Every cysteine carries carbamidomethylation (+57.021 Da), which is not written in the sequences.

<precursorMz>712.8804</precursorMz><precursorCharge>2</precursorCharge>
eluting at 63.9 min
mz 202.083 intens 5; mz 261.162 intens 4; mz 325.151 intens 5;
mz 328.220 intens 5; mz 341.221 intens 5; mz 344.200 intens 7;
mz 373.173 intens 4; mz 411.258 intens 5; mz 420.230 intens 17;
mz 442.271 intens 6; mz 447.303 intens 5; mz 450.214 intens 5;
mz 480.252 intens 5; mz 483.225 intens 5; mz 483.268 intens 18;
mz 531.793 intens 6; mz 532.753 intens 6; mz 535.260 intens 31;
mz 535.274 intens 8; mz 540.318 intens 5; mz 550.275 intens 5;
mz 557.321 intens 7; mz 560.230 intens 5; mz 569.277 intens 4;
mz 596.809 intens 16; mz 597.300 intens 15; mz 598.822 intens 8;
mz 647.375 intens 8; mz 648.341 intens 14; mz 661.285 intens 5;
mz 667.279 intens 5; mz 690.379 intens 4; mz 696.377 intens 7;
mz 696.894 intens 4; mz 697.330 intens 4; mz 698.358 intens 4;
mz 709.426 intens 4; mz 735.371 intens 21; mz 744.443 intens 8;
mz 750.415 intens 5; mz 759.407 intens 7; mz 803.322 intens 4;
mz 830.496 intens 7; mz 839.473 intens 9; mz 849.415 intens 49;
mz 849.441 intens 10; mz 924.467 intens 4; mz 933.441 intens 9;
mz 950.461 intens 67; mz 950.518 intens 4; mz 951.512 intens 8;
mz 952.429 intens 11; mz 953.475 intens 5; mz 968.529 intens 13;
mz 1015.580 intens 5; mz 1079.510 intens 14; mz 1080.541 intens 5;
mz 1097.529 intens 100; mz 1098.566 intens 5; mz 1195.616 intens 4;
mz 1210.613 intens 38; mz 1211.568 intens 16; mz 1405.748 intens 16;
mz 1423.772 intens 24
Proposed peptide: TLIFTNSIDCIK 99%
Mods: only the fixed ones
Theoretical neutral mass: 1423.7381 Da
Precursor mass error: +5.7 ppm
Bond coverage: 8 of 11
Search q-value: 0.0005
Measured neutral mass: 1423.746 Da
What each peak is:
m/z 202.083: int(NS)
m/z 261.162: int(IF)
m/z 328.220: b3
m/z 420.230: y3
m/z 535.260: y4
m/z 596.809: y10-H2O^2
m/z 597.300: y10-NH3^2
m/z 648.341: y5
m/z 690.379: b6
m/z 735.371: y6
m/z 759.407: b7-H2O
m/z 849.415: y7
m/z 933.441: y8-NH3
m/z 950.461: y8
m/z 1079.510: y9-H2O
m/z 1097.529: y9
m/z 1210.613: y10

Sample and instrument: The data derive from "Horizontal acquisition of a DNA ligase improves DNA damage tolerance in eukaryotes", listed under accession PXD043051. Source species: Adineta vaga. The sample: material: whole animal soluble protein extract. Digestion of the proteins employed trypsin. Mass spectrometer used: timsTOF Pro.